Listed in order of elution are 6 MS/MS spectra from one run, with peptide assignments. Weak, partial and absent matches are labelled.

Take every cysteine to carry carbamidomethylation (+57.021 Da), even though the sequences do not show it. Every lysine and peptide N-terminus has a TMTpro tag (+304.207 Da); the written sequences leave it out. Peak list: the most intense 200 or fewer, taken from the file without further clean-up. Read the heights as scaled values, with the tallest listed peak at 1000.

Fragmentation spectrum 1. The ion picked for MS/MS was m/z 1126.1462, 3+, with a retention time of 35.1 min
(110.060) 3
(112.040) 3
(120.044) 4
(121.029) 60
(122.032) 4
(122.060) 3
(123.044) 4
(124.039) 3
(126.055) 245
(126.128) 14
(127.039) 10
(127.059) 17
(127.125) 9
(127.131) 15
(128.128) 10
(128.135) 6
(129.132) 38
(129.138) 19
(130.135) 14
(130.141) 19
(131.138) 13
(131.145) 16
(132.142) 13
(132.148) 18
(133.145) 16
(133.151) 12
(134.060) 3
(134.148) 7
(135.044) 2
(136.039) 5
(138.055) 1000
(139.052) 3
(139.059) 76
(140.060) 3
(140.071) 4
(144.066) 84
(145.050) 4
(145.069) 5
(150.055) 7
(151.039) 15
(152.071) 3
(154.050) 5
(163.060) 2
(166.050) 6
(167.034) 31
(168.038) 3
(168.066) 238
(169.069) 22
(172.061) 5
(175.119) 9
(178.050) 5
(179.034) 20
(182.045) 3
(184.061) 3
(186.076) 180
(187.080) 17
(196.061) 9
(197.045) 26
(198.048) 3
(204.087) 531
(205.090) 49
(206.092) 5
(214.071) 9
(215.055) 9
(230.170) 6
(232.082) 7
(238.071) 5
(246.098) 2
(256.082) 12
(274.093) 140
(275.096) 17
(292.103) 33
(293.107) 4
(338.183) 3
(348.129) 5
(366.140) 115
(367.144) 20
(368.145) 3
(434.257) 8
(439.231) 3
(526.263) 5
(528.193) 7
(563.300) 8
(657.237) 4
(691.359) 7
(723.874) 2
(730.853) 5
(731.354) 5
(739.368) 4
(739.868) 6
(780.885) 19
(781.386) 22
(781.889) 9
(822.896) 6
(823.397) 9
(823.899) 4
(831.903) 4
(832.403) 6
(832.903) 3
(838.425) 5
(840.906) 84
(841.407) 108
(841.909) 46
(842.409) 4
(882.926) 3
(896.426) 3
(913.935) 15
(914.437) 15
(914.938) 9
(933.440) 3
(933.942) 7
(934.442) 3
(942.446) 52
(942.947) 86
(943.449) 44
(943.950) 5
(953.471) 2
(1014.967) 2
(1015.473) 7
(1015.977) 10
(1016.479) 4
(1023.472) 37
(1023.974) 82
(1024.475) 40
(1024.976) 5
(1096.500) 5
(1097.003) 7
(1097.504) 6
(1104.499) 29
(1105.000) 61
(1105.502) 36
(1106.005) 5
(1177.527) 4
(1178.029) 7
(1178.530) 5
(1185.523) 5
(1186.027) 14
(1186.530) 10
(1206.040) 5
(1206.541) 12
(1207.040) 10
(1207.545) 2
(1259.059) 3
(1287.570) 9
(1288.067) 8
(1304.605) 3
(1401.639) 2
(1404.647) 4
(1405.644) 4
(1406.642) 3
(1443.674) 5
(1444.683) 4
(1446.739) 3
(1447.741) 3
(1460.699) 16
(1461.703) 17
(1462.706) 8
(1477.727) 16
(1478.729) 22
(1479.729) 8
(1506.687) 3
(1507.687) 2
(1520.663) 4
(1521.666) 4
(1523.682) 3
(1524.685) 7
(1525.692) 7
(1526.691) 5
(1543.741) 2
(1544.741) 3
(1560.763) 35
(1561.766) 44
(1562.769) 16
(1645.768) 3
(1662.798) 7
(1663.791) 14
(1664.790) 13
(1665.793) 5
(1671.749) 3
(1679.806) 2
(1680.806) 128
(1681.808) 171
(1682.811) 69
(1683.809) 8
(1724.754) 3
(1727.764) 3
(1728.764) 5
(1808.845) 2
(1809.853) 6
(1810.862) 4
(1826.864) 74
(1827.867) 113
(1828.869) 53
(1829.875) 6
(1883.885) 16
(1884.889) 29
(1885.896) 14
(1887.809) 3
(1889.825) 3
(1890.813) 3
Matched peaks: no assignments
Best candidate: no peptide assigned

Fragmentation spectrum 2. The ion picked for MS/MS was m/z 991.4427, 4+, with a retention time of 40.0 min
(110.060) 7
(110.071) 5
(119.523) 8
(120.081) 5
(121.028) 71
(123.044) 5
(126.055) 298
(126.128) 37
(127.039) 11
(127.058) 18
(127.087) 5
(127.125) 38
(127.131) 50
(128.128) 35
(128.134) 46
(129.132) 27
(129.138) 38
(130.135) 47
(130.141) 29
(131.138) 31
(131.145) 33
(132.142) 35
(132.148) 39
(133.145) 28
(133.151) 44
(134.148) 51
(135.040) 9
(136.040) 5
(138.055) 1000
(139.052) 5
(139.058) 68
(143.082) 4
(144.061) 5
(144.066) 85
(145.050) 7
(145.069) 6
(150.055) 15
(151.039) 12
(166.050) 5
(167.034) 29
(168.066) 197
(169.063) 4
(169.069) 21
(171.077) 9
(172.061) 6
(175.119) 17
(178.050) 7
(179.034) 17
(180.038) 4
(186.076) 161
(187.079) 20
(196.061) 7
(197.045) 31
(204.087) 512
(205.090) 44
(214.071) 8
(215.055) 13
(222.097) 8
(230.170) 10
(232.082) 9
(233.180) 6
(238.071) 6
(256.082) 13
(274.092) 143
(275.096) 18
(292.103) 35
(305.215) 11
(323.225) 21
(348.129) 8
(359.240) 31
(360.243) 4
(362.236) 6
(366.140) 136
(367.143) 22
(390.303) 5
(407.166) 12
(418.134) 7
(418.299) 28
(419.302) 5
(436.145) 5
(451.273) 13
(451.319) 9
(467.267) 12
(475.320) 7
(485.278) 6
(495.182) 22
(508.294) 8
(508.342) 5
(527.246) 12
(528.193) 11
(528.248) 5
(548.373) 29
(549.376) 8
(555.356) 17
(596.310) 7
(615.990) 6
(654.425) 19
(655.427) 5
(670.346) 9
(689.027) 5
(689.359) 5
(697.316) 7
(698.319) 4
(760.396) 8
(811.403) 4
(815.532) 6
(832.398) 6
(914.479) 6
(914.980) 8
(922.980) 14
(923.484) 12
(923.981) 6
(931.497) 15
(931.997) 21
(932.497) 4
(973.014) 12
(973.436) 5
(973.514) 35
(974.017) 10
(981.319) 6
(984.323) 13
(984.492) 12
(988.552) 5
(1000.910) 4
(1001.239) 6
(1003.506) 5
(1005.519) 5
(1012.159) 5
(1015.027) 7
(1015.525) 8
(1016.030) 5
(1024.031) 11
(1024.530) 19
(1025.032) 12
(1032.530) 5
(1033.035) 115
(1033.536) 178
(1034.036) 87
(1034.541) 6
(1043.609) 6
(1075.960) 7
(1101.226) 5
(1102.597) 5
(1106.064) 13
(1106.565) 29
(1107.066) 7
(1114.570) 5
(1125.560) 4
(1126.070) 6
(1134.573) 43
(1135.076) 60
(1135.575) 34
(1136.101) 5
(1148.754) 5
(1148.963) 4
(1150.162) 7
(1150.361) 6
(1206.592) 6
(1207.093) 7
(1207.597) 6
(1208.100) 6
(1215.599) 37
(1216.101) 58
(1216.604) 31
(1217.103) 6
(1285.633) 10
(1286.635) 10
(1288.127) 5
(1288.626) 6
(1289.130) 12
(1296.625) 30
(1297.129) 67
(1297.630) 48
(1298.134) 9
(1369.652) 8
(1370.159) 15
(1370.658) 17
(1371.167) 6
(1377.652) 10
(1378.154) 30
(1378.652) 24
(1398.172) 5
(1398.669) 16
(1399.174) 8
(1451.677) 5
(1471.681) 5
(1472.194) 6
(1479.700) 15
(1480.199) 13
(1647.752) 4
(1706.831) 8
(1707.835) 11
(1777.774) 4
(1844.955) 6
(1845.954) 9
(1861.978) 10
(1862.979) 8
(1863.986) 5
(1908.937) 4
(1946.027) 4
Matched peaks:
mz,ion
138.055,HexNAc fragment oxonium
204.087,HexNAc oxonium
168.066,HexNAc-2H2O oxonium
1033.536,Y1^2 M+1
186.076,HexNAc-H2O oxonium
274.092,NeuAc-H2O oxonium
366.140,HexHexNAc oxonium
1033.035,Y1^2
1034.036,Y1^2 M+2
144.066,HexNAc fragment oxonium
139.058,HexNAc fragment oxonium M+1
1297.129,Y4^2 M+1
1135.076,Y2^2 M+1
1216.101,Y3^2 M+1
134.148,reporter
127.131,reporter
1297.630,Y4^2 M+2
130.135,reporter
128.134,reporter
205.090,HexNAc oxonium M+1
133.151,reporter
1134.573,Y2^2
132.148,reporter
129.138,reporter
127.125,reporter
1215.599,Y3^2
126.128,reporter
132.142,reporter
292.103,NeuAc oxonium
128.128,reporter
1135.575,Y2^2 M+2
131.145,reporter
131.138,reporter
1216.604,Y3^2 M+2
359.240,y3
1296.625,Y4^2
130.141,reporter
1106.565,Y1+Fuc^2 M+1
418.299,b1
133.145,reporter
129.132,reporter
367.143,HexHexNAc oxonium M+1
169.069,HexNAc-2H2O oxonium M+1
931.997,Y0^2 M+1
187.079,HexNAc-H2O oxonium M+1
654.425,b3
275.096,NeuAc-H2O oxonium M+1
175.119,y1
555.356,b2
931.497,Y0^2
1106.064,Y1+Fuc^2
528.193,Hex2HexNAc oxonium
305.215,intact tag
1861.978,Y0
1298.134,Y4^2 M+3
1862.979,Y0 M+1
1107.066,Y1+Fuc^2 M+2
145.069,HexNAc fragment oxonium M+1
1217.103,Y3^2 M+3
1034.541,Y1^2 M+3
655.427,b3 M+1
1863.986,Y0 M+2
419.302,b1 M+1
360.243,y3 M+1
932.497,Y0^2 M+2
Best candidate: LHVGNYN[Glycan:HexNAc5Hex4Fuc1NeuAc1]GTAGDALR [90%]
Formula: C155[13C]7H261N29[15N]2O82
Error: +0.9 ppm
Protein: Fibroleukin (FGL2, Q14314)

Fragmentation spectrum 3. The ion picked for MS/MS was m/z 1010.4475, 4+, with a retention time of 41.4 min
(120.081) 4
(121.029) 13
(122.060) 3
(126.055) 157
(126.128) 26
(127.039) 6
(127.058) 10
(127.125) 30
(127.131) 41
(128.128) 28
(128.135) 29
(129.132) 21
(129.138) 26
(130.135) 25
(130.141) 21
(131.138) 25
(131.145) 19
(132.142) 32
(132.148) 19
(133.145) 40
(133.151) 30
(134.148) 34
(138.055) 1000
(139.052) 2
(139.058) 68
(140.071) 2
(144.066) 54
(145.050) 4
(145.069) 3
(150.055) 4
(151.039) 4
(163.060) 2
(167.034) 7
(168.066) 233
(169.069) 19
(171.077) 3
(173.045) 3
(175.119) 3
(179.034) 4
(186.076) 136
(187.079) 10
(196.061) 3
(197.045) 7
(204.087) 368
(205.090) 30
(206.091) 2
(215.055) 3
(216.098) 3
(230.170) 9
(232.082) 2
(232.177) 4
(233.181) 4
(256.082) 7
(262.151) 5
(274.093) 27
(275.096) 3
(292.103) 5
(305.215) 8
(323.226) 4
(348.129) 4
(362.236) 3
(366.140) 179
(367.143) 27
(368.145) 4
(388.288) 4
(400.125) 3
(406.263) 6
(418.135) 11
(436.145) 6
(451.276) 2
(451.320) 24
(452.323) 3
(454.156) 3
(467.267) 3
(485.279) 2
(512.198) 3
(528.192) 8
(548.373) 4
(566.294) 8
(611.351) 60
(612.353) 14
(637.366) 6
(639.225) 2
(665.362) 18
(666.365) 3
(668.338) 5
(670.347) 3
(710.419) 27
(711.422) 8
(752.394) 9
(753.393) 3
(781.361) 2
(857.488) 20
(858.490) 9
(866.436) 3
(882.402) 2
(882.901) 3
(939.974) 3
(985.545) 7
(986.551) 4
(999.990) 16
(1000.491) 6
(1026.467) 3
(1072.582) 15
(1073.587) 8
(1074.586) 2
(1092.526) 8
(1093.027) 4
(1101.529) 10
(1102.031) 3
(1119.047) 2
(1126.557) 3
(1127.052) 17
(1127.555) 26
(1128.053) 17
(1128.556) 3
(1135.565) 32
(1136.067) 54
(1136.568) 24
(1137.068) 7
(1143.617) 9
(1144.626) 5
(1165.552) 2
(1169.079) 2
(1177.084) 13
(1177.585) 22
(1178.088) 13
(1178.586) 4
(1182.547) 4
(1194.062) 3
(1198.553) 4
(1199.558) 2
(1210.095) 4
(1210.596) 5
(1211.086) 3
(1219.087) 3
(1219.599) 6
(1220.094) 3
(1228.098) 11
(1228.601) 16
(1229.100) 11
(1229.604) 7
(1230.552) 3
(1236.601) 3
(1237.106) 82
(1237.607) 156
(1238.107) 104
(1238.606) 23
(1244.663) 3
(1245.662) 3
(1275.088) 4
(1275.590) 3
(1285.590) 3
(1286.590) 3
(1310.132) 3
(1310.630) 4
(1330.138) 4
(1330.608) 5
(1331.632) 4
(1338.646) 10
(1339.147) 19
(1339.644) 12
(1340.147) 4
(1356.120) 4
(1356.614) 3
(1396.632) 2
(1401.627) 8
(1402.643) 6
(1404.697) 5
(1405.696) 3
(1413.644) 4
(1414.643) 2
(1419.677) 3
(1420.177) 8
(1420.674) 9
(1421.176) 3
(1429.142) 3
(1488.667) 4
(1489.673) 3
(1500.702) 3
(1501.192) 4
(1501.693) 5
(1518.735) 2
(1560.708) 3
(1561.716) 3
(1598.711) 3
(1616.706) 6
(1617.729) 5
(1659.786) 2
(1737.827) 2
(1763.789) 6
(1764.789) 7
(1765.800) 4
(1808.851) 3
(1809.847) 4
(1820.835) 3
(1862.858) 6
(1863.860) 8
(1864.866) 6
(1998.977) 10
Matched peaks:
mz,ion
138.055,HexNAc fragment oxonium
204.087,HexNAc oxonium
168.066,HexNAc-2H2O oxonium
366.140,HexHexNAc oxonium
1237.607,Y1^2 M+1
186.076,HexNAc-H2O oxonium
1238.107,Y1^2 M+2
1237.106,Y1^2
139.058,HexNAc fragment oxonium M+1
611.351,y2
144.066,HexNAc fragment oxonium
1136.067,Y0^2 M+1
127.131,reporter
133.145,reporter
134.148,reporter
1135.565,Y0^2
132.142,reporter
205.090,HexNAc oxonium M+1
133.151,reporter
127.125,reporter
128.135,reporter
128.128,reporter
710.419,y3
367.143,HexHexNAc oxonium M+1
126.128,reporter
129.138,reporter
131.138,reporter
130.135,reporter
1136.568,Y0^2 M+2
451.320,y1
1238.606,Y1^2 M+3
129.132,reporter
130.141,reporter
857.488,y4
131.145,reporter
132.148,reporter
169.069,HexNAc-2H2O oxonium M+1
665.362,b3
1072.582,y6
612.353,y2 M+1
187.079,HexNAc-H2O oxonium M+1
858.490,y4 M+1
305.215,intact tag
711.422,y3 M+1
1073.587,y6 M+1
1137.068,Y0^2 M+3
368.145,HexHexNAc oxonium M+2
216.098,int. SQ
666.365,b3 M+1
452.323,y1 M+1
145.069,HexNAc fragment oxonium M+1
1074.586,y6 M+2
206.091,HexNAc oxonium M+2
Best candidate: TCVSNCTASQFVCK plus an N-glycan near 1769 Da; its composition is open [90%]

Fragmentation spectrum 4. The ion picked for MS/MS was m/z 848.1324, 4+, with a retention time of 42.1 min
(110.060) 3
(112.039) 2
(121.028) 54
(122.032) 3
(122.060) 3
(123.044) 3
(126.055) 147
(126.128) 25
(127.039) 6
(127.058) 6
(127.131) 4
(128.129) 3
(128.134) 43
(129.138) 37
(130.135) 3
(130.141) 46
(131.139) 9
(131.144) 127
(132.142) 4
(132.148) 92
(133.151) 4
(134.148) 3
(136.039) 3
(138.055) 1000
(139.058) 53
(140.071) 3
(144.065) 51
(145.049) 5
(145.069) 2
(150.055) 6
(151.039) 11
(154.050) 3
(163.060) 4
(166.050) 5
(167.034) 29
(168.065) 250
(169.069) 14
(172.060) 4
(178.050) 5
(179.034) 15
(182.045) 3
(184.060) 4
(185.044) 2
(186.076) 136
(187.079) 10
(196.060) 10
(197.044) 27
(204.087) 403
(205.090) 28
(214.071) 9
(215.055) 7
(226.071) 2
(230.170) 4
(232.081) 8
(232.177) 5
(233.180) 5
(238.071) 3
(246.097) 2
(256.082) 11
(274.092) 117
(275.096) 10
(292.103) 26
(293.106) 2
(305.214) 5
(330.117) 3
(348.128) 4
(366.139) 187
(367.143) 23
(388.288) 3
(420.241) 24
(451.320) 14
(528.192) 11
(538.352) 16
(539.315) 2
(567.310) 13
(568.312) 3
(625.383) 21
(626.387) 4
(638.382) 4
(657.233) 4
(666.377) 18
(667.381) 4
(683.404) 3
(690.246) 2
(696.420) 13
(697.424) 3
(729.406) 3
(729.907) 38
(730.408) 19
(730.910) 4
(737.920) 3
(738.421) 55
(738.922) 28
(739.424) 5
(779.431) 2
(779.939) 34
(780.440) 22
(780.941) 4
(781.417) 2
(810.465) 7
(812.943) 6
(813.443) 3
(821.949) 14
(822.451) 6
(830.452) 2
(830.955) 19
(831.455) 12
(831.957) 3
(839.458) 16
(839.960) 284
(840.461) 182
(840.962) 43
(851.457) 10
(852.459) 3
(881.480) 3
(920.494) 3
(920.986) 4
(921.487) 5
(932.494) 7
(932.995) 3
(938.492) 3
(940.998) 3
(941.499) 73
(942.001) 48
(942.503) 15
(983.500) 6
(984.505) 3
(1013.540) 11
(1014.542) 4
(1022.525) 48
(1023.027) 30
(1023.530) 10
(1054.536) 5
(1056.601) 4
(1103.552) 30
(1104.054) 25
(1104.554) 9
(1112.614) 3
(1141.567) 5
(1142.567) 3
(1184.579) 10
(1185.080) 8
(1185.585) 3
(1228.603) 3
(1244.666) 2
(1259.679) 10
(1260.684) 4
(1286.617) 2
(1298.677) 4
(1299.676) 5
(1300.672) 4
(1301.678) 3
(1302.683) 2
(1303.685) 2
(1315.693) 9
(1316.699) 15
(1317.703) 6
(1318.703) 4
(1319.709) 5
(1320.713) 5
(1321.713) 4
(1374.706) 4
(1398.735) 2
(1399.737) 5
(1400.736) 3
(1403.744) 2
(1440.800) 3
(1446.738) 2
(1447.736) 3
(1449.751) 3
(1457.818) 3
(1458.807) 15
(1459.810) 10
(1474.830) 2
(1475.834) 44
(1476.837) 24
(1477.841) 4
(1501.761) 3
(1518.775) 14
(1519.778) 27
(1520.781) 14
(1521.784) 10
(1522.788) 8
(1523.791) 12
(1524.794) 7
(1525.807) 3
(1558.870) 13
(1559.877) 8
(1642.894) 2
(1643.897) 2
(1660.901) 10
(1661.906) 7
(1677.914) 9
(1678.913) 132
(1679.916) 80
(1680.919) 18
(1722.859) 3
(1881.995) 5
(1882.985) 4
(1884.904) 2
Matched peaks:
mz,ion
138.055,HexNAc fragment oxonium
204.087,HexNAc oxonium
839.960,Y1^2
168.065,HexNAc-2H2O oxonium
366.139,HexHexNAc oxonium
840.461,Y1^2 M+1
186.076,HexNAc-H2O oxonium
1678.913,Y1
131.144,reporter
274.092,NeuAc-H2O oxonium
132.148,reporter
1679.916,Y1 M+1
941.499,Y2^2
738.421,Y0^2
139.058,HexNAc fragment oxonium M+1
144.065,HexNAc fragment oxonium
942.001,Y2^2 M+1
1022.525,Y3^2
130.141,reporter
1475.834,Y0
128.134,reporter
840.962,Y1^2 M+2
129.138,reporter
1103.552,Y4^2
1023.027,Y3^2 M+1
205.090,HexNAc oxonium M+1
738.922,Y0^2 M+1
292.103,NeuAc oxonium
1104.054,Y4^2 M+1
126.128,reporter
1476.837,Y0 M+1
420.241,b1
367.143,HexHexNAc oxonium M+1
625.383,y3
666.377,b3
1680.919,Y1 M+2
538.352,y2
942.503,Y2^2 M+2
169.069,HexNAc-2H2O oxonium M+1
451.320,y1
696.420,y4
567.310,b2
528.192,Hex2HexNAc oxonium
1023.530,Y3^2 M+2
851.457,b5
1184.579,Y5^2
187.079,HexNAc-H2O oxonium M+1
275.096,NeuAc-H2O oxonium M+1
1104.554,Y4^2 M+2
131.139,reporter
1185.080,Y5^2 M+1
739.424,Y0^2 M+2
305.214,intact tag
133.151,reporter
132.142,reporter
127.131,reporter
667.381,b3 M+1
1477.841,Y0 M+2
626.387,y3 M+1
128.129,reporter
1185.585,Y5^2 M+2
134.148,reporter
130.135,reporter
568.312,b2 M+1
852.459,b5 M+1
697.424,y4 M+1
293.106,NeuAc oxonium M+1
145.069,HexNAc fragment oxonium M+1
Best candidate: DFVN[Glycan:HexNAc4Hex5NeuAc1]ASSK [90%]
Formula: C126[13C]14H227N17[15N]4O73
Error: -1.2 ppm
Protein: Heparin cofactor 2 (SERPIND1, P05546)

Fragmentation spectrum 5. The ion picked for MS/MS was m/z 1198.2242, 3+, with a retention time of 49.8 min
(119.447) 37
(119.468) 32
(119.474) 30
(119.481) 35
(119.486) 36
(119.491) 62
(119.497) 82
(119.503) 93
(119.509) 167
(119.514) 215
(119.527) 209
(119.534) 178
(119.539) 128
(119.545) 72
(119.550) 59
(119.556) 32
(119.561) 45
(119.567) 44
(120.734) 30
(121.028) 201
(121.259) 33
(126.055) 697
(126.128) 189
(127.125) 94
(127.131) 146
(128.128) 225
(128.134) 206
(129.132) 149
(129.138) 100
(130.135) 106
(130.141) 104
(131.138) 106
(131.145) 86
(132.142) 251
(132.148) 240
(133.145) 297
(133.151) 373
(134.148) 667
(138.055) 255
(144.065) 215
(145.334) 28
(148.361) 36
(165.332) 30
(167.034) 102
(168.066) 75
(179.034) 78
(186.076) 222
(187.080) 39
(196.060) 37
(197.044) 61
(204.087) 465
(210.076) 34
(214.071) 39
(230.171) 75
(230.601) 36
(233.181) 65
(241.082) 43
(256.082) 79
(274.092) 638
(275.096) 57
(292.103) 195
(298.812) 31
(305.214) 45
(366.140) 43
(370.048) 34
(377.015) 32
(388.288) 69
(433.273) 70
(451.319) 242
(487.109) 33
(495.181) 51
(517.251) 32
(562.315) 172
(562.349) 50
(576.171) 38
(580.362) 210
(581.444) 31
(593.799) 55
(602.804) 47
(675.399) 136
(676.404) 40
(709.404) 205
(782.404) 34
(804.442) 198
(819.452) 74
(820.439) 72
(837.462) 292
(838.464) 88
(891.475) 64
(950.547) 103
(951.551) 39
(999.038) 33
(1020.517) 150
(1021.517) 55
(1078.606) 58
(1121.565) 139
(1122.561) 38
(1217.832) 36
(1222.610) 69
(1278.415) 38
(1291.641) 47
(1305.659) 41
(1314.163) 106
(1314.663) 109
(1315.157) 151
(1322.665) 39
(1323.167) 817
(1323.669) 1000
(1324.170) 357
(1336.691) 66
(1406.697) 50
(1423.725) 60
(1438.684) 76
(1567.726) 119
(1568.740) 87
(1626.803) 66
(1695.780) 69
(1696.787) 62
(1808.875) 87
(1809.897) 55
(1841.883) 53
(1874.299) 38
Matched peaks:
mz,ion
1323.669,Y0^2 M+1
1323.167,Y0^2
134.148,reporter
274.092,NeuAc-H2O oxonium
204.087,HexNAc oxonium
133.151,reporter
1324.170,Y0^2 M+2
133.145,reporter
837.462,y4
138.055,HexNAc fragment oxonium
132.142,reporter
451.319,y1
132.148,reporter
128.128,reporter
186.076,HexNAc-H2O oxonium
144.065,HexNAc fragment oxonium
580.362,y2
128.134,reporter
709.404,y3
804.442,b4
292.103,NeuAc oxonium
126.128,reporter
562.315,b2
1020.517,b6
129.132,reporter
127.131,reporter
1121.565,b7
675.399,b3
1567.726,b11
130.135,reporter
131.138,reporter
130.141,reporter
950.547,y5
129.138,reporter
127.125,reporter
838.464,y4 M+1
1568.740,b11 M+1
1808.875,b13
131.145,reporter
1438.684,b10
168.066,HexNAc-2H2O oxonium
819.452,y4-H2O
820.439,y4-NH3
433.273,b1
1222.610,b8
1695.780,b12
1336.691,y8
891.475,b5
1696.787,b12 M+1
1423.725,y9
1078.606,y6
275.096,NeuAc-H2O oxonium M+1
1021.517,b6 M+1
1841.883,y13
562.349,y2-H2O
1406.697,y9-NH3
1291.641,b9-H2O
305.214,intact tag
366.140,HexHexNAc oxonium
676.404,b3 M+1
951.551,y5 M+1
187.080,HexNAc-H2O oxonium M+1
1122.561,b7 M+1
Best candidate: QEIESETTSEEQIQEEK plus O-linked sugar of composition HexNAc1Hex1NeuAc2 (+947.323 Da), site not determined [90%]

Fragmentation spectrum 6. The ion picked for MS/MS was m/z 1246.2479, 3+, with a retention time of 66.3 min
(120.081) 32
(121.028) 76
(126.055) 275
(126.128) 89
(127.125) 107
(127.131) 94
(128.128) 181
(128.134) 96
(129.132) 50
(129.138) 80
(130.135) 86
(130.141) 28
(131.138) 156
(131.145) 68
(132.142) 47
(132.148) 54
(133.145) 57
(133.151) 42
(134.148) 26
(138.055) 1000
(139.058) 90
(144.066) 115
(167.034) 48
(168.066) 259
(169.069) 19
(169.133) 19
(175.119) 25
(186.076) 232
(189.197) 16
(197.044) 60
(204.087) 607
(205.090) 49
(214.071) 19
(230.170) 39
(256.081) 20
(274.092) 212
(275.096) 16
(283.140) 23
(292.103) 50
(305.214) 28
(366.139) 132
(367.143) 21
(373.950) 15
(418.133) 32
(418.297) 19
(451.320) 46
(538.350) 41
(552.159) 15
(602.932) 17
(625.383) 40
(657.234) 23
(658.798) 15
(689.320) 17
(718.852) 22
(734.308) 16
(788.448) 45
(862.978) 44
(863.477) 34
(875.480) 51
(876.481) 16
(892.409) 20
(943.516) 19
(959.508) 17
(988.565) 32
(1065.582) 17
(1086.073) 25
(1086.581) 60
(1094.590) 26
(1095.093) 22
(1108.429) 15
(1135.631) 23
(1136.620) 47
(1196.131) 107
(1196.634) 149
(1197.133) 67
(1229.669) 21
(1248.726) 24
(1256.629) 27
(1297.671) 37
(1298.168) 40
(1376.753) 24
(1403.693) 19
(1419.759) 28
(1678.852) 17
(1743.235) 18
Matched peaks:
mz,ion
138.055,HexNAc fragment oxonium
204.087,HexNAc oxonium
168.066,HexNAc-2H2O oxonium
186.076,HexNAc-H2O oxonium
274.092,NeuAc-H2O oxonium
128.128,reporter
131.138,reporter
1196.634,Y1^2 M+1
366.139,HexHexNAc oxonium
144.066,HexNAc fragment oxonium
1196.131,Y1^2
127.125,reporter
128.134,reporter
127.131,reporter
139.058,HexNAc fragment oxonium M+1
126.128,reporter
130.135,reporter
129.138,reporter
131.145,reporter
1197.133,Y1^2 M+2
133.145,reporter
132.148,reporter
875.480,y5
292.103,NeuAc oxonium
129.132,reporter
205.090,HexNAc oxonium M+1
132.142,reporter
451.320,y1
788.448,y4
133.151,reporter
538.350,y2
1298.168,Y2^2 M+1
625.383,y3
1297.671,Y2^2
120.081,imm(F)
988.565,y6
305.214,intact tag
130.141,reporter
134.148,reporter
1094.590,Y0^2
1248.726,y8
1135.631,y7
657.234,HexHexNAcNeuAc oxonium
1095.093,Y0^2 M+1
367.143,HexHexNAc oxonium M+1
169.069,HexNAc-2H2O oxonium M+1
275.096,NeuAc-H2O oxonium M+1
876.481,y5 M+1
Best candidate: N[Glycan:HexNAc3Hex4NeuAc1]ETYQLFLSYSSK [90%]
Formula: C147[13C]14H252N22[15N]4O73
Error: +1.6 ppm
Protein: Complement component C9 (C9, P02748)

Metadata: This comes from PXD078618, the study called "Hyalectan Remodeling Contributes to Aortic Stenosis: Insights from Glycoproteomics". Species: Homo sapiens. Glycoproteomic profiling of human aortic valve leaflets to study extracellular matrix and proteoglycan (hyalectan) remodeling in calcific aortic valve disease. Control valves from transplant donors were compared with noncalcified and calcified regions of diseased valves, multiplexed by TMTpro labelling with a pooled reference channel. Experimental condition: material: aortic valve leaflet; extract: guanidine HCl extract, glycopeptide enriched (HILIC-Z); multiplexed groups: control valve, noncalcified and calcified regions of diseased valve, pooled reference. Proteins were proteolysed with trypsin. Which instrument and fragmentation? Orbitrap Ascend and HCD.